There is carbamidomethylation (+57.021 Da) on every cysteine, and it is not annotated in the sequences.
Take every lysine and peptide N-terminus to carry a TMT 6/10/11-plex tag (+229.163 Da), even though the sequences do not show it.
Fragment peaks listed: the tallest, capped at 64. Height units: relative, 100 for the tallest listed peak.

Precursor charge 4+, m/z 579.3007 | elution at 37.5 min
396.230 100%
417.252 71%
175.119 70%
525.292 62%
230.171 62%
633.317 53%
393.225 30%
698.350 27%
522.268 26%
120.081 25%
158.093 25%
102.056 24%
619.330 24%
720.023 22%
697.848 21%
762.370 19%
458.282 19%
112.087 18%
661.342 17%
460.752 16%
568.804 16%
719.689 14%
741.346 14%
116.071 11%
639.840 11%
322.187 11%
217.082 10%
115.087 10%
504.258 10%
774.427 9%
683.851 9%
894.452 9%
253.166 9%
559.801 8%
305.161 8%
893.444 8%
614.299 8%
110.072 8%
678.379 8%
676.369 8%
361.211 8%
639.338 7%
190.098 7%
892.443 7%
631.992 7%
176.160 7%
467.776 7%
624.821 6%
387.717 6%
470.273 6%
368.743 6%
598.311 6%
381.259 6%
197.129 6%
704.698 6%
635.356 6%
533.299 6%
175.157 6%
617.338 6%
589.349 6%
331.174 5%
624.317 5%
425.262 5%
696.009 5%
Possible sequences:
* MKDTDSEEEIREAFR (99%)
Monoisotopic mass: 2313.1677 Da
Observed mass: 2313.174 Da
Order taken from the database: K2-D3, I10-R11
Marked peaks: {"396.230": "y6²⁺", "417.252": "b3²⁺", "175.119": "y1", "525.292": "b5²⁺", "230.171": "cleaved tag", "393.225": "y3", "698.350": "b8²⁺+i", "522.268": "y4", "120.081": "F immonium", "158.093": "y1-NH3", "102.056": "E immonium", "697.848": "b8²⁺", "762.370": "b9²⁺", "112.087": "R-NH3 immonium", "661.342": "y5-NH3", "460.752": "y7²⁺", "568.804": "b6²⁺", "741.346": "y12²⁺", "322.187": "y2", "217.082": "internal DT", "504.258": "y4-H2O", "774.427": "y6-NH3", "559.801": "b6-H2O²⁺", "305.161": "y2-NH3", "361.211": "b1", "467.776": "b4²⁺", "624.821": "b7-H2O²⁺+i", "387.717": "y6-NH3²⁺", "470.273": "internal IREA", "598.311": "b11³⁺", "331.174": "y5-NH3²⁺", "624.317": "b7-H2O²⁺"}

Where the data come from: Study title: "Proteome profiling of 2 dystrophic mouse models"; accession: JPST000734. Species sampled: Mus musculus. The sample: strain: C57BL/6 background; material: tibialis anterior muscle; health: mixed: healthy and Duchenne muscular dystrophy models; multiplexed genotypes: wild type, mdx, mdx52 (3 mice each); fraction: IEF fraction 43. Digestion protease: trypsin. Data were collected with HCD fragmentation on Q Exactive.